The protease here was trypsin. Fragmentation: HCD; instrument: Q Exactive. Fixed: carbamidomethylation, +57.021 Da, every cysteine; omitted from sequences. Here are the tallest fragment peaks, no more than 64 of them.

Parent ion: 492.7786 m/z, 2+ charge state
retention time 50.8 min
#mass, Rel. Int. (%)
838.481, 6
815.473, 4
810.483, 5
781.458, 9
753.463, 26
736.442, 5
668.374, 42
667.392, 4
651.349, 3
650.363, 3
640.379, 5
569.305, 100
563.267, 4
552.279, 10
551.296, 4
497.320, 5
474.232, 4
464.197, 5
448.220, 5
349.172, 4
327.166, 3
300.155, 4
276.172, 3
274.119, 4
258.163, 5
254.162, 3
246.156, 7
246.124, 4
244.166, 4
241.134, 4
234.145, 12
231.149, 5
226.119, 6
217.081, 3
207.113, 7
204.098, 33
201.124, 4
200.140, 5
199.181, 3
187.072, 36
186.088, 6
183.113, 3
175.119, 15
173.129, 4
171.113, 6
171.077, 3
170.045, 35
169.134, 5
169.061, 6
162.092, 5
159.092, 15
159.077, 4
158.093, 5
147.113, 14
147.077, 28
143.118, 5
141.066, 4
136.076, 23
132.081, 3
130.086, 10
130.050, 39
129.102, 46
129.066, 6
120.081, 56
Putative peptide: RPSLDVIGQ - 0.99
Formula: C42H73N13O14
Explained intensity: 52%
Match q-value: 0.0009
Precursor neutral mass: 983.543 Da
Residues whose order the peaks leave open: R1-P2, S3-D5
Marked peaks: y1 = 147.077, y2 = 204.098, b2 = 254.162, b5 = 569.305, b6 = 668.374, b7 = 781.458, b8 = 838.481, y1-H2O = 129.066, y1-NH3 = 130.050, y2-H2O = 186.088, y2-NH3 = 187.072, y3-NH3 = 300.155, b5-H2O = 551.296, b5-NH3 = 552.279, b6-H2O = 650.363, b6-NH3 = 651.349, a6 = 640.379, a7 = 753.463, a8 = 810.483, IG-CO internal = 143.118, IG internal = 171.113, SL-CO internal = 173.129, SL-H2O internal = 183.113, SL internal = 201.124